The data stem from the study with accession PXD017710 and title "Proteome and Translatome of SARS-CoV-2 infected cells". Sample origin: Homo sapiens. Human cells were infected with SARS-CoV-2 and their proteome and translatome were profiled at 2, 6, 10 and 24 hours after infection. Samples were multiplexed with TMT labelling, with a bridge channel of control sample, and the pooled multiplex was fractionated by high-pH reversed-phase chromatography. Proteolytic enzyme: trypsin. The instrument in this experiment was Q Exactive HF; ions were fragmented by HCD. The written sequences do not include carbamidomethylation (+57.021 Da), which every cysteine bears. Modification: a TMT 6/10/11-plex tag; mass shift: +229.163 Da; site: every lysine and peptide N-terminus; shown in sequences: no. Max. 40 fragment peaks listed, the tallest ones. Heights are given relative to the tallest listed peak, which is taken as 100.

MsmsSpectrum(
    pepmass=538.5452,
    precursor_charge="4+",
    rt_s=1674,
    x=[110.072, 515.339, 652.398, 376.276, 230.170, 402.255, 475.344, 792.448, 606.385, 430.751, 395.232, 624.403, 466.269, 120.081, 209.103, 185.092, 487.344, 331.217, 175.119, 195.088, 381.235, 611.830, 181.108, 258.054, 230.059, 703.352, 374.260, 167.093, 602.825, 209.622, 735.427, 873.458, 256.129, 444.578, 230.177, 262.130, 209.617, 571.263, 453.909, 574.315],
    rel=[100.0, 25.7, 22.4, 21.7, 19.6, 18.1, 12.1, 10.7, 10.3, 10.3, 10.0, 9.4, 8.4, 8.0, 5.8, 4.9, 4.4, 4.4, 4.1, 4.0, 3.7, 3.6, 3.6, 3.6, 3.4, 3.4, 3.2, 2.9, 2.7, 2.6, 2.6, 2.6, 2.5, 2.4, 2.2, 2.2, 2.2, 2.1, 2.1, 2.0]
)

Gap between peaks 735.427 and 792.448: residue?
The two peaks differ by 57.021; this matches glycine (G), residue mass 57.021.

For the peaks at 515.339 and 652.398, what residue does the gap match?
That is a gap of 137.059, so it matches histidine (H) (residue mass 137.059).

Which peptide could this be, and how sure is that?
TALHHAAFSGHGEMVK (very high, 99%)

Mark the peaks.
110.072 → imm(H)
120.081 → imm(F)
167.093 → int GH-CO
181.108 → int HA-CO
195.088 → int GH
209.103 → int HA
230.170 → whole tag
331.217 → b1
374.260 → a2
376.276 → y1
395.232 → b5++
402.255 → b2
430.751 → b6++
453.909 → b11+++
466.269 → b7++
475.344 → y2
487.344 → a3
515.339 → b3
574.315 → b9-H2O++
602.825 → b10-H2O++
606.385 → y3
611.830 → b10++
624.403 → a4
652.398 → b4
735.427 → y4
792.448 → y5